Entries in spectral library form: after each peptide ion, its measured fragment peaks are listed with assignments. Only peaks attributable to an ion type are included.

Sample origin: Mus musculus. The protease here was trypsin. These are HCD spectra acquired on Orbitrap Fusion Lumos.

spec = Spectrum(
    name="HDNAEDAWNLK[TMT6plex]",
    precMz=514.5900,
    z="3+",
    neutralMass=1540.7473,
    mass_to_charge=np.array([159.092, 225.098, 230.170, 253.093, 349.126, 367.136, 376.276, 410.178, 438.174, 489.360, 567.216, 586.376, 603.403, 664.232, 665.219, 682.242, 725.285, 735.269, 736.254, 753.279, 772.455, 939.359]),
    intensity=np.array([92, 5, 34, 22, 11, 13, 100, 3, 19, 47, 15, 35, 48, 9, 5, 43, 12, 6, 8, 32, 8, 4]),
    ion=["imm(W)", "a2+", "cleaved tag", "b2+", "b3-H2O+", "b3+", "y1+", "a4+", "b4+", "y2+", "b5+", "y3-NH3+", "y3+", "b6-H2O+", "b6-NH3+", "b6+", "a7+", "b7-H2O+", "b7-NH3+", "b7+", "y4-NH3+", "b8+"]
)
Match probability: 99%